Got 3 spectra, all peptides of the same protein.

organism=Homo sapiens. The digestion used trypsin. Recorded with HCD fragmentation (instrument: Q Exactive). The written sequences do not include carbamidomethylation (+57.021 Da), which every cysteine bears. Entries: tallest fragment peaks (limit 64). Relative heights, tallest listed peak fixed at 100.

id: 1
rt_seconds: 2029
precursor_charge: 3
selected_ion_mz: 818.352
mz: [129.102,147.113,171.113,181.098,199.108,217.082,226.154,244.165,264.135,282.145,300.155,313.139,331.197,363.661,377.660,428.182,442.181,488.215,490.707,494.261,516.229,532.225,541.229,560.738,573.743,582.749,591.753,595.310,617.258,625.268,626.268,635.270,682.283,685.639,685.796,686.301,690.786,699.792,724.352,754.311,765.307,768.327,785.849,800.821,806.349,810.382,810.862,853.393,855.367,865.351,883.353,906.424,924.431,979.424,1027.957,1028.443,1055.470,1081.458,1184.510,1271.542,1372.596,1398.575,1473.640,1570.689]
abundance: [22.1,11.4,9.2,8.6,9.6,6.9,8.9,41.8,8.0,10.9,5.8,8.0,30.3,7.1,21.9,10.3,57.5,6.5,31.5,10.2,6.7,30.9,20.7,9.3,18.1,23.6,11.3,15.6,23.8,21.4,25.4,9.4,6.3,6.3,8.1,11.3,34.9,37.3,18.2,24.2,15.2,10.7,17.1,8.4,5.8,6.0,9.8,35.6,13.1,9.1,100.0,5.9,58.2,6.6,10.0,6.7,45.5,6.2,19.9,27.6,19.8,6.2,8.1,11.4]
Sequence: DSREHEEPTTSEMAEETYSPK
ID confidence: confident
Labelled peaks:
y1-H2O: 129.102
y1: 147.113
PT-CO internal: 171.113
PT-H2O internal: 181.098
PT internal: 199.108
SE internal: 217.082
y2-H2O: 226.154
y2: 244.165
PTT-H2O internal: 282.145
PTT internal: 300.155
b5 2+: 313.139
y3: 331.197
b6 2+: 377.660
b7 2+: 442.181
b4: 488.215
b8 2+: 490.707
y4: 494.261
PTTSE internal: 516.229
b9-H2O 2+: 532.225
b9 2+: 541.229
b10-H2O 2+: 582.749
b10 2+: 591.753
y5: 595.310
b5: 625.268
b11-H2O 2+: 626.268
b11 2+: 635.270
b12-H2O 2+: 690.786
b12 2+: 699.792
y6: 724.352
b6: 754.311
b13 2+: 765.307
y14 2+: 785.849
y7: 853.393
b15 2+: 865.351
b7: 883.353
y8-H2O: 906.424
y8: 924.431
y9: 1055.470
b9: 1081.458
y10: 1184.510
y11: 1271.542
y12: 1372.596
b12: 1398.575
y13: 1473.640
y14: 1570.689

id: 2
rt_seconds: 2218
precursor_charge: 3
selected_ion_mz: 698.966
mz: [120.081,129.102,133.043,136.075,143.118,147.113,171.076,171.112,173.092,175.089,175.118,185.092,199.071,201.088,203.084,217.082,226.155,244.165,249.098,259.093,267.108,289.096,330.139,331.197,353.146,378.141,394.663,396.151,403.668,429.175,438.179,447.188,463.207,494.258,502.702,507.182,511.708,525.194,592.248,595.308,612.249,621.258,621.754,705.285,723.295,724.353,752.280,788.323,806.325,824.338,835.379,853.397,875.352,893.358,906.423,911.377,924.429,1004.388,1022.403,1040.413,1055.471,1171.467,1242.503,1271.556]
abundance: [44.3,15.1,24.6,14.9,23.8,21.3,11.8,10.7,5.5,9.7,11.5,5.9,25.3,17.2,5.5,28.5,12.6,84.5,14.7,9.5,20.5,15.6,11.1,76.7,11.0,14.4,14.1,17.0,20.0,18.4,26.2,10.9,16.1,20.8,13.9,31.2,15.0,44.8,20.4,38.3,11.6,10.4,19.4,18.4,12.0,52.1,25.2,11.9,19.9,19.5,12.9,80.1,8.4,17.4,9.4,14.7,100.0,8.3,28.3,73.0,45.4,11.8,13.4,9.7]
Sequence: EHEEPTTSEMAEETYSPK
ID confidence: confident
Labelled peaks:
y1-H2O: 129.102
Y immonium: 136.075
y1: 147.113
AE-CO internal: 173.092
MA-CO internal: 175.089
SP internal: 185.092
SE-H2O internal: 199.071
AE internal: 201.088
MA internal: 203.084
SE internal: 217.082
y2-H2O: 226.155
y2: 244.165
b2-H2O: 249.098
EE internal: 259.093
b2: 267.108
y3: 331.197
b6-H2O 2+: 353.146
b3-H2O: 378.141
b3: 396.151
b7-H2O 2+: 403.668
b8-H2O 2+: 447.188
y4: 494.258
b4-H2O: 507.182
b9-H2O 2+: 511.708
b4: 525.194
y5: 595.308
b11 2+: 621.754
b6-H2O: 705.285
b6: 723.295
y6: 724.353
b7-H2O: 806.325
b7: 824.338
y7-H2O: 835.379
y7: 853.397
b8-H2O: 893.358
y8-H2O: 906.423
b8: 911.377
y8: 924.429
b9-H2O: 1022.403
b9: 1040.413
y9: 1055.471
b10: 1171.467
b11: 1242.503
y11: 1271.556

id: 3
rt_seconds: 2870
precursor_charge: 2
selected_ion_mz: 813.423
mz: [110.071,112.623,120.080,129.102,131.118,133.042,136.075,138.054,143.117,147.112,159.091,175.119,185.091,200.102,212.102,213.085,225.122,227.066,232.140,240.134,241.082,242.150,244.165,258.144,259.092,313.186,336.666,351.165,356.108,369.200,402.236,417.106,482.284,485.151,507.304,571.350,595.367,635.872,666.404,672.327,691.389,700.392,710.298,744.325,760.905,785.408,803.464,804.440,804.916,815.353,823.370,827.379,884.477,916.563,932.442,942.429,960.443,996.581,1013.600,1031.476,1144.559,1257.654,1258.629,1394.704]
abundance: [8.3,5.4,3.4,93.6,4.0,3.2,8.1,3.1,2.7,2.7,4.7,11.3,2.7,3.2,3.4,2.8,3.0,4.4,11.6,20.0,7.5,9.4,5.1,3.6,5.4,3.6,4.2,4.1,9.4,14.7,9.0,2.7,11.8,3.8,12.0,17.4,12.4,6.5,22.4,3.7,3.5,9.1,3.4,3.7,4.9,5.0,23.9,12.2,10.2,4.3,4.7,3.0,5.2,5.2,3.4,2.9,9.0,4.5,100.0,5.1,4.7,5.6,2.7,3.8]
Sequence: (-17.03)-QDEEKPLHALLHGR
ID confidence: confident
Labelled peaks:
H immonium: 110.071
y1: 175.119
b2: 227.066
y2: 232.140
EK-H2O internal: 240.134
EE-H2O internal: 241.082
EK internal: 258.144
EE internal: 259.092
b3: 356.108
y3: 369.200
y7 2+: 402.236
y4: 482.284
b4: 485.151
y9 2+: 507.304
y10 2+: 571.350
y5: 595.367
y11 2+: 635.872
y6: 666.404
y12-H2O 2+: 691.389
y12 2+: 700.392
b6: 710.298
y7: 803.464
parent-NH3 2+: 804.916
a8: 932.442
b8-H2O: 942.429
b8: 960.443
y9-NH3: 996.581
y9: 1013.600
b9: 1031.476
b10: 1144.559
b11: 1257.654
b12: 1394.704

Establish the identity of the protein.
Insulin-like growth factor-binding protein 5 (IGFBP5, P24593).

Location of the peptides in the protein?
QDEEKPLHALLHGR (84-97), DSREHEEPTTSEMAEETYSPK (115-135), EHEEPTTSEMAEETYSPK (118-135).

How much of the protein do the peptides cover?
Of 272 residues, they cover 35 (13%).